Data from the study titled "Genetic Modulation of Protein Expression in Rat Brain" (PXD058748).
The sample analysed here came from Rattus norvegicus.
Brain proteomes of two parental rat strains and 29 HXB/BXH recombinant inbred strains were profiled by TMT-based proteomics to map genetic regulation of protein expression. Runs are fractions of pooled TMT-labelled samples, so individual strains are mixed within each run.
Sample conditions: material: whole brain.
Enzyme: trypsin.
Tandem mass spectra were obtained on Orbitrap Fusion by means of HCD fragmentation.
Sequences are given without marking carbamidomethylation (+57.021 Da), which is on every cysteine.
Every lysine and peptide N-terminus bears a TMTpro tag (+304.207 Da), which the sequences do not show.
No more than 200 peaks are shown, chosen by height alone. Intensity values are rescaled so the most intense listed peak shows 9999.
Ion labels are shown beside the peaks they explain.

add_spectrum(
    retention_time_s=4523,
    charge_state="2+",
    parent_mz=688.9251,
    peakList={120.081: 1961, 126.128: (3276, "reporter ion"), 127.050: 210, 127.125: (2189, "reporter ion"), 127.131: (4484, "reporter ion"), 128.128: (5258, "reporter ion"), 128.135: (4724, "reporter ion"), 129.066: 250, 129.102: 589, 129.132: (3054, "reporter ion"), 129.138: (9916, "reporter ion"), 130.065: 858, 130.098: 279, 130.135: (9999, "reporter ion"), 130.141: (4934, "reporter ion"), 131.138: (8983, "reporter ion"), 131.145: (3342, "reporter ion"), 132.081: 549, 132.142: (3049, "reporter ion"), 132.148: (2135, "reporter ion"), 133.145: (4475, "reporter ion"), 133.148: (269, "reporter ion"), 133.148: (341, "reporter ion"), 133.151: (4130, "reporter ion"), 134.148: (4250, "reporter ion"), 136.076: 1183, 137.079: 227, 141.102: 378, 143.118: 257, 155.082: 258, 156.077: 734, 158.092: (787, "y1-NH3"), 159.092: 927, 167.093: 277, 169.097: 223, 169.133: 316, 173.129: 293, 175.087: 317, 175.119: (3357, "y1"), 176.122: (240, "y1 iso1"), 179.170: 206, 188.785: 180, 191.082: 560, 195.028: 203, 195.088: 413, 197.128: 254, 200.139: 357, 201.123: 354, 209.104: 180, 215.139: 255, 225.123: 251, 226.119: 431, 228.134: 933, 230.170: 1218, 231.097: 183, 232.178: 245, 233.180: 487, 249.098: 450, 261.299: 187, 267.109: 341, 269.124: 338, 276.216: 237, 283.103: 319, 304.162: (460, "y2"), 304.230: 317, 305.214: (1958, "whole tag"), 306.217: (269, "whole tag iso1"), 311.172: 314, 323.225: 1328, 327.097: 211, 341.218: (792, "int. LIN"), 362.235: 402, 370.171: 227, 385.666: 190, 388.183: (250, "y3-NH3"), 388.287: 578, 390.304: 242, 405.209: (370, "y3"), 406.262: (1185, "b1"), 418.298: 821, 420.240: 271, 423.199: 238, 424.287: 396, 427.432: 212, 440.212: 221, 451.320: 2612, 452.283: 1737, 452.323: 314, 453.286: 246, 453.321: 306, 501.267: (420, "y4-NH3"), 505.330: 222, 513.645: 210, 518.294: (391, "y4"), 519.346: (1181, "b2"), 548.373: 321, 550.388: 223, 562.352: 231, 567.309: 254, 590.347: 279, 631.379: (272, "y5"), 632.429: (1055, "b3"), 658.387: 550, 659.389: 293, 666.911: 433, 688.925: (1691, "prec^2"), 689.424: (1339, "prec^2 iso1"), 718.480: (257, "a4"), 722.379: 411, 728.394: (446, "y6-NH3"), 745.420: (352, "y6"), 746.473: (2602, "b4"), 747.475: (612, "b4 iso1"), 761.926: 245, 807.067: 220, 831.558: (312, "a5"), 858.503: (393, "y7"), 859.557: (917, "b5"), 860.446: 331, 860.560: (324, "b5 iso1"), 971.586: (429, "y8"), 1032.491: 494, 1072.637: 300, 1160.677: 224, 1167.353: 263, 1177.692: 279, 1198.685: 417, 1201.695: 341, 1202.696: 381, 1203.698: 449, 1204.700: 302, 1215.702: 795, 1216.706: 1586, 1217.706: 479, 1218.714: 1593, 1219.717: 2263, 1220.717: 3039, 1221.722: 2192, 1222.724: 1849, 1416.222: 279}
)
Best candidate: TLINILTER
Confidence: 0.99
Not ruled out: none close
Calculated monoisotopic mass: 1375.8360 Da | Intensity explained: 66% | Bonds covered: 8 of 8 | Source protein: Annexin A3 (Anxa3, P14669) | Position in protein: 41-49 | Protein's organism: Rattus norvegicus | Measured neutral mass: 1375.836 Da | Residues the ladder does not order: none